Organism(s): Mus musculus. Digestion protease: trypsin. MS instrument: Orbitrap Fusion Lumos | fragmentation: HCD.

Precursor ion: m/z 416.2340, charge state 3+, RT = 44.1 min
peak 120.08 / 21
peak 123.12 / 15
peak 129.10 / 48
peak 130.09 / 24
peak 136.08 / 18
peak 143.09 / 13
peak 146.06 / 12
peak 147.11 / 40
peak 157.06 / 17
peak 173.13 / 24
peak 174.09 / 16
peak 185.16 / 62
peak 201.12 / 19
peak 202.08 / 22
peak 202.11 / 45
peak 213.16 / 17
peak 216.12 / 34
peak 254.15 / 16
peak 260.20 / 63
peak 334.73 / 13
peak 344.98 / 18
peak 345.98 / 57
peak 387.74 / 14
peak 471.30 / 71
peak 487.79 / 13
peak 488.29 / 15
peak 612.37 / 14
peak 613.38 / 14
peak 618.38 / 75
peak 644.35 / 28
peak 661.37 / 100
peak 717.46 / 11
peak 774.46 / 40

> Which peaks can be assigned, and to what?
y1: 147.11
y4: 471.30
y5: 661.37
y6: 774.46
y6 2+: 387.74
y8 2+: 487.79
b2: 202.08
y1-H2O: 129.10
y1-NH3: 130.09
y5-NH3: 644.35
a2: 174.09
y8 2+ 13C: 488.29

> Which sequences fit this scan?
NSASLIW[+3.9949]ARPK
Conf.: 90%
Runners-up: -